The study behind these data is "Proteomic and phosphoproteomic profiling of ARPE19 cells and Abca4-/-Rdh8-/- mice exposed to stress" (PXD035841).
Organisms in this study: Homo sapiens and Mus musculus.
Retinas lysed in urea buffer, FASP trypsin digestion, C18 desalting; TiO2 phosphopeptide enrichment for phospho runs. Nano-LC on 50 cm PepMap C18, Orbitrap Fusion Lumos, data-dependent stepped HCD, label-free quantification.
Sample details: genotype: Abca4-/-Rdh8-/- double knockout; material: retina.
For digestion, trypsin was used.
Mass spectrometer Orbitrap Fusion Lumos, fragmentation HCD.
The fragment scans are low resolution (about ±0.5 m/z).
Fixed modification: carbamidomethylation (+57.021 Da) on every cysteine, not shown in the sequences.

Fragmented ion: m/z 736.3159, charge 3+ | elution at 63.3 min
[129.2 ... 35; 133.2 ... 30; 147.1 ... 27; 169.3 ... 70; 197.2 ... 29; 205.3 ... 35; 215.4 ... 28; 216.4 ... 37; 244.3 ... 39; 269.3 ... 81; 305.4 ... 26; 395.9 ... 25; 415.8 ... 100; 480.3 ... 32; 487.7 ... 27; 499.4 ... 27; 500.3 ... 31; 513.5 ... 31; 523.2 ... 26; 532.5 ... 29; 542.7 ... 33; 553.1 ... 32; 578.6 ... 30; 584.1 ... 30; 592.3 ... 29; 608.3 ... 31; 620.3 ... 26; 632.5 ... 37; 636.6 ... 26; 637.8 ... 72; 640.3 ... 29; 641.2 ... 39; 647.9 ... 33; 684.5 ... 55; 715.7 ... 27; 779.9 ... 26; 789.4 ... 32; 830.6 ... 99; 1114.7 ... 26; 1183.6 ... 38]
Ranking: {"GMSQLITMACGSCSNEN[+0.9840]AFK": "45%", "GMSQLITMACGSCSN[+0.9840]ENAFK": "25%"}
Fragment annotation under the best match:
mz,ion
129.2,y(1)-H2O+
147.1,y(1)+
305.4,y(5)++
480.3,y(4)+
499.4,b(5)-H2O+
592.3,y(5)-NH3+
637.8,y(11)++
789.4,y(14)++